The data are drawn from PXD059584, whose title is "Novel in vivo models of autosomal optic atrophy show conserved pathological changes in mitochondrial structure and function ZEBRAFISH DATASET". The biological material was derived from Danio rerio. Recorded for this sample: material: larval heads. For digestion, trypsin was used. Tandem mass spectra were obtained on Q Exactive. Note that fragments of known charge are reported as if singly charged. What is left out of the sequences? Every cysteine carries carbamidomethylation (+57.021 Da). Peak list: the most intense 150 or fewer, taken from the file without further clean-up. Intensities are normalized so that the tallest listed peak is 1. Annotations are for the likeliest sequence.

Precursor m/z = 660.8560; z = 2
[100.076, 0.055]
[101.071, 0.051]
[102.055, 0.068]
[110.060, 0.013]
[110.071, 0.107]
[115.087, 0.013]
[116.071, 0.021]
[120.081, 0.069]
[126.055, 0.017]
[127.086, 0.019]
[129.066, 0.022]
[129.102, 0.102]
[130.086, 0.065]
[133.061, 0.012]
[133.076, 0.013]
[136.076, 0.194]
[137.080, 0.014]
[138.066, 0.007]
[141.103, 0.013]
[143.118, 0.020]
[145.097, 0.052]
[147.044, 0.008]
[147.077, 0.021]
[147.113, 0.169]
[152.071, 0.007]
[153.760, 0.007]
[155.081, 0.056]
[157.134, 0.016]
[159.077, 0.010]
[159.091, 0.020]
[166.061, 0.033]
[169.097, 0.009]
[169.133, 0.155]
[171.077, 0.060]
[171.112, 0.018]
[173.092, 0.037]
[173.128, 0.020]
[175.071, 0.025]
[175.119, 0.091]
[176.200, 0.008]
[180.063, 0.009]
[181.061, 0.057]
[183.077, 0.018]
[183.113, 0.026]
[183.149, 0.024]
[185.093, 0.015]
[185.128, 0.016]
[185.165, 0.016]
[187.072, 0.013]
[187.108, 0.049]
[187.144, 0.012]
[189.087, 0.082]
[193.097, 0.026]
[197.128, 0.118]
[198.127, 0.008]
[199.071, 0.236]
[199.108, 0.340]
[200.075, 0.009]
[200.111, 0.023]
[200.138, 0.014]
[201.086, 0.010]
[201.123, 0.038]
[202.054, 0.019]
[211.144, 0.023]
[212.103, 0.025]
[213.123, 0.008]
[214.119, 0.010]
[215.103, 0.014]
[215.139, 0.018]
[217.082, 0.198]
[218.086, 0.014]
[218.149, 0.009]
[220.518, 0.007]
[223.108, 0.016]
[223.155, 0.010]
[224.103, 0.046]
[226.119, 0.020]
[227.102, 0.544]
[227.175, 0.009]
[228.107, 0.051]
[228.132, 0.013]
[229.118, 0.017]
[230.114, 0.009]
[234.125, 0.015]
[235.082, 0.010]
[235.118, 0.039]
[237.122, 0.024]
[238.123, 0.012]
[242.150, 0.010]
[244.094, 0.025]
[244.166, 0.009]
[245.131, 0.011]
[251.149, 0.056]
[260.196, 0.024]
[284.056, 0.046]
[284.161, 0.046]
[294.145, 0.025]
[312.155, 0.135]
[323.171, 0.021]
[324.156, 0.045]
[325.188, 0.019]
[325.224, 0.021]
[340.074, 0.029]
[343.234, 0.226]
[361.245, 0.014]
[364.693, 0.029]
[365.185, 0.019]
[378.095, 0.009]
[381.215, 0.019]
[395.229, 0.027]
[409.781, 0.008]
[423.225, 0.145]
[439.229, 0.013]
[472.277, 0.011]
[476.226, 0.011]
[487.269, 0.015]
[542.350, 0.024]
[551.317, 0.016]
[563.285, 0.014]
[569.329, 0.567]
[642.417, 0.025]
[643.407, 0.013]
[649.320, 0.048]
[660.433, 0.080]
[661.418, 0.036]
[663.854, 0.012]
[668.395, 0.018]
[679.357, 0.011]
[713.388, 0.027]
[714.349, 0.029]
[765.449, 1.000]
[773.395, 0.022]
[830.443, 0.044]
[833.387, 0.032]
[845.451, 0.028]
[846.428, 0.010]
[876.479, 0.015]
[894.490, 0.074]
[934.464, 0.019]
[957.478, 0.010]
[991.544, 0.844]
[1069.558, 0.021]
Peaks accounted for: y7 = 765.449, y9 = 991.544, y5 = 569.329, internal PE = 227.102, internal PE-CO = 199.108, b2-H2O = 199.071, y3 = 343.234, b2 = 217.082, y1 = 147.113, internal PV-CO = 169.133, internal PEPV = 423.225, b3-H2O = 312.155, internal PV = 197.128, y1-H2O = 129.102, a2 = 189.087, y8 = 894.490, a1 = 102.055, y1-NH3 = 130.086, internal PE isotope = 228.107, internal PEPVPE = 649.320, internal PEP = 324.156, internal SI = 201.123, internal SI-H2O = 183.113, internal IP-CO = 183.149, internal IP = 211.144, internal PE-CO isotope = 200.111, y3-H2O = 325.224, internal SI-CO = 173.128, y6 = 668.395, y5-H2O = 551.317, y8-H2O = 876.479, y9-H2O++ = 487.269, b2 isotope = 218.086, y4 = 472.277, b2-H2O isotope = 200.075
Shortlist:
  ESIPEPVPEPVK, probability 0.99
Formula: C60H97N13O20
Calculated mass: 1319.6973 Da
Mass error: +0.1 ppm
Intensity explained: 67%
Cleavages seen: 9 of 11
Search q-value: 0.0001
Source protein: FILIA-N KH-like domain-containing protein (si:ch73-366l1.5, A0A286YA42)
Stretches of unproven order: E1-S2, P10-V11